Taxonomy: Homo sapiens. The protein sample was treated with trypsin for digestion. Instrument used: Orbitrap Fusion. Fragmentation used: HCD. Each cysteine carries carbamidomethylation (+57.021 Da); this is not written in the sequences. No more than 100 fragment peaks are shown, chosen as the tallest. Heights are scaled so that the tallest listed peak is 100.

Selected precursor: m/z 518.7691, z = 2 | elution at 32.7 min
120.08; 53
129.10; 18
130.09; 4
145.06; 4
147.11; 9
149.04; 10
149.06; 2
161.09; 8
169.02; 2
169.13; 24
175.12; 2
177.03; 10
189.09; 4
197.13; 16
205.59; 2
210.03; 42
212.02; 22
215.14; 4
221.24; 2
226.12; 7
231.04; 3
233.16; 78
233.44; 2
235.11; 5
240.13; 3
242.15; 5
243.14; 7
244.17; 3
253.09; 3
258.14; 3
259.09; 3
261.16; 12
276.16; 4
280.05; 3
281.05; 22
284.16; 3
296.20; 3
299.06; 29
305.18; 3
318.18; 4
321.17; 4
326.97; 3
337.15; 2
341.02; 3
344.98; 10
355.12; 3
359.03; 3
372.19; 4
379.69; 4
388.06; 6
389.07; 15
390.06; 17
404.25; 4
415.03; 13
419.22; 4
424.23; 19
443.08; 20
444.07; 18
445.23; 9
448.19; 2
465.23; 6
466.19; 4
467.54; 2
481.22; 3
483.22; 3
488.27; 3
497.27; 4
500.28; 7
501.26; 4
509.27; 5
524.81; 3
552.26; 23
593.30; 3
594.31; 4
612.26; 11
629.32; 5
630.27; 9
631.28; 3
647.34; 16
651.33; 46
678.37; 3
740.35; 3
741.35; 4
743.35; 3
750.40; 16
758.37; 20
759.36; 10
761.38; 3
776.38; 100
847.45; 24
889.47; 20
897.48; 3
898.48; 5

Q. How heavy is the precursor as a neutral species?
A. It is 1035.524 Da, since (m/z − 1.00728) × 2 gives that value.

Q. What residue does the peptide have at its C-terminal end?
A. It is lysine (K).

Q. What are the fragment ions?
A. y1+ +K = 147.11, y2+ +E = 276.16, y3+ +K = 404.25, y5+ +EN = 647.34, y6+ +E = 776.38, y7+ +I = 889.47, y7++ = 445.23, b2+ +FI = 261.16, b6+ = 761.38, y1-H2O+ = 129.10, y1-NH3+ = 130.09, y2-H2O+ = 258.14, y4-H2O+ = 500.28, y4-NH3+ = 501.26, y5-H2O+ = 629.32, y6-H2O+ = 758.37, y6-NH3+ = 759.36, y6-H2O++ = 379.69, b3-H2O+ = 372.19, a2+ = 233.16, immonium F = 120.08

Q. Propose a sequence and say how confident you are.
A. FIEENKEK
Confidence: 99%

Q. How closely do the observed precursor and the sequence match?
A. Calc. m/z 518.7691, error 0.0 ppm.

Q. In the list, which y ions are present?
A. y1, y2, y3, y5, y6 and y7.